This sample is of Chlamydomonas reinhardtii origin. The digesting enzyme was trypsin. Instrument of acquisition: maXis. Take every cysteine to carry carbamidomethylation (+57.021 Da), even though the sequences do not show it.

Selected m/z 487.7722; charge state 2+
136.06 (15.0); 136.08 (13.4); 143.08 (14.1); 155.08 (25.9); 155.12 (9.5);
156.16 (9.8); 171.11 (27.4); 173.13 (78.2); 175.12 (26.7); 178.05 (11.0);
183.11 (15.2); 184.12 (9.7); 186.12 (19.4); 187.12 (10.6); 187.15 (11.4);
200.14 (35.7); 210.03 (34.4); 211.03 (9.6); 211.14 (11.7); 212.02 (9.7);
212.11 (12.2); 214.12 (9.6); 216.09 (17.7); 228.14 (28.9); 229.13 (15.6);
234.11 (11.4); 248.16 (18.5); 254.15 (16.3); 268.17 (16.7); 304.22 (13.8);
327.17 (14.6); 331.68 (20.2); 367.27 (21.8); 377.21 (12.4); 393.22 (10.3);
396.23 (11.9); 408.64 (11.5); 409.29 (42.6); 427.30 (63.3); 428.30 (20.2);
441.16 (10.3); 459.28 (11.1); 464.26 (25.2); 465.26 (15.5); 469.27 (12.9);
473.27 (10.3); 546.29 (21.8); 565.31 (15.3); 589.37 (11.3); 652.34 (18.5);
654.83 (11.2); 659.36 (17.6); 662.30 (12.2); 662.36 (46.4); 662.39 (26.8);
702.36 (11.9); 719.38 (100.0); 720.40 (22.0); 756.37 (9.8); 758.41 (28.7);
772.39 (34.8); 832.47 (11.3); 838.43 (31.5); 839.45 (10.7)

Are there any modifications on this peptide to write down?
No, there is none to report.

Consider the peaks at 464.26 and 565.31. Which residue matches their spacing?
The observed gap, 101.05, agrees with the residue mass of threonine (T), 101.05.

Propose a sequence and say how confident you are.
1. AALGPTAFAR (confidence 99%)

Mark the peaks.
{"175.12": "y1", "393.22": "y3", "464.26": "y4", "565.31": "y5", "662.36": "y6", "331.68": "y6 2+", "719.38": "y7", "832.47": "y8", "143.08": "b2", "229.13": "y2-NH3", "702.36": "y7-NH3", "268.17": "internal-LGP", "327.17": "internal-GPTA"}

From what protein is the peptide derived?
Proteome of basal body protein 15 (POB15, A0A2K3DDJ2), residues 765 to 774.

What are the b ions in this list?
b2.